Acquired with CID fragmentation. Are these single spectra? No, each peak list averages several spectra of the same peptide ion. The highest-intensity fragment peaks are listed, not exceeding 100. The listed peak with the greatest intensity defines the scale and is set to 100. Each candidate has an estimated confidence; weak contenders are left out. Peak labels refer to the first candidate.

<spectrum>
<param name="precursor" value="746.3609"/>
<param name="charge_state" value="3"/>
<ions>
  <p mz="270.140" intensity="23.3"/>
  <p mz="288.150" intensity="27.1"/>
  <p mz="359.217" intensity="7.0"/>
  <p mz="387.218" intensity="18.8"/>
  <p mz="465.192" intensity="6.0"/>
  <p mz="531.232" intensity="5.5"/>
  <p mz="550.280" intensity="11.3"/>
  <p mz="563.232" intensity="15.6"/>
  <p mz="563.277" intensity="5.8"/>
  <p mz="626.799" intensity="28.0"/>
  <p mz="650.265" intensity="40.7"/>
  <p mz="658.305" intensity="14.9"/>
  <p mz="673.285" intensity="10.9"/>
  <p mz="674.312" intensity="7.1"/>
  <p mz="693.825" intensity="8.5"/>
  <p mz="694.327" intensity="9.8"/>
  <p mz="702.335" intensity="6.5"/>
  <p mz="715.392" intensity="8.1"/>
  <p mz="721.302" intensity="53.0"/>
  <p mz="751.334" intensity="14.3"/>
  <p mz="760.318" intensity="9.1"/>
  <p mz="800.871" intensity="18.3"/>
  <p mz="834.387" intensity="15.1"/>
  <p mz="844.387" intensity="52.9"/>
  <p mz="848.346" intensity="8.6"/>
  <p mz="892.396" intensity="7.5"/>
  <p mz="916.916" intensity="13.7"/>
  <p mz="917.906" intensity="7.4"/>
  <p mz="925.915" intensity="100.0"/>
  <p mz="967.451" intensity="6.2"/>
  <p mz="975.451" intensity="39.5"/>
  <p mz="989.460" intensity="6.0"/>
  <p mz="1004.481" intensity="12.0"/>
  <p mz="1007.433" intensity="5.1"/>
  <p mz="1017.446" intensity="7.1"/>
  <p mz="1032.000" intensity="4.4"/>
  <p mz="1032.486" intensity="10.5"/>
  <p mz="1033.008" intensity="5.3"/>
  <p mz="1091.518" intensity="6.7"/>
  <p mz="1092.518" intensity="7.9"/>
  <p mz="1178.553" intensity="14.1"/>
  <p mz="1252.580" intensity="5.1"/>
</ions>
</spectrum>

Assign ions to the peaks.
563.232 y(5); 650.265 y(6) +S; 721.302 y(7) +A; 834.387 y(8) +I; 1004.481 y(10) +GL; 1091.518 y(11) +S; 1178.553 y(12) +S; 658.305 y(13)^2 +H; 693.825 y(14)^2 +A; 751.334 y(15)^2 +D; 800.871 y(16)^2 +V; 844.387 y(17)^2 +S; 925.915 y(18)^2 +Y; 975.451 y(19)^2 +V; 288.150 b(3) +SSL; 387.218 b(4) +V; 550.280 b(5) +Y; 702.335 b(14)^2; 916.916 y(18)-18^2; 270.140 b(3)-18; 465.192 int. YSVD; 694.327 y(14)^2 M+1; 1092.518 y(11) M+1

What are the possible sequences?
SSLVYSVDAHSSGLIASGSEDR
Est. probability: 0.99

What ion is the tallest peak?
The ion observed at m/z 925.915 is y(18)^2. It represents the last 18 residues (YSVDAHSSGLIASGSEDR), charge 2+.

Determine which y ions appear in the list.
y5, y6, y7, y8, y10, y11, y12, y13, y14, y15, y16, y17, y18 and y19.